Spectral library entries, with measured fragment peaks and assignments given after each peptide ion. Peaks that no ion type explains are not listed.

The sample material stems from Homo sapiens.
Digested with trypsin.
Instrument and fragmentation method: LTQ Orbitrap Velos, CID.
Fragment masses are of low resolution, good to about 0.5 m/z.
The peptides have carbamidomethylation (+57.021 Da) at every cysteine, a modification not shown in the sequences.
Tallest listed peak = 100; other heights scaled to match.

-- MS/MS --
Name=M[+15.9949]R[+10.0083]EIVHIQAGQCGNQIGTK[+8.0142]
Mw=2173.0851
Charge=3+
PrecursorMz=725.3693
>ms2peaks
313.27 = 27 y3
396.81 = 79 b6^2+
453.25 = 43 b7^2+
517.26 = 81 b8^2+
556.18 = 21 b4
626.30 = 19 y12-H2O^2+
655.33 = 100 b5
656.39 = 30 b5 isotope
668.38 = 16 y6
792.36 = 74 b6
793.52 = 16 b6 isotope
875.11 = 29 b15^2+
885.26 = 57 y8
886.43 = 23 y8 isotope
905.49 = 40 b7
931.64 = 16 b16^2+
959.88 = 17 b17^2+
1070.46 = 63 y10
1071.57 = 31 y10 isotope
1141.44 = 83 y11
1142.42 = 42 y11 isotope
1252.52 = 27 y12-NH3
1269.55 = 18 y12
1270.61 = 17 y12 isotope
Probability: 0.99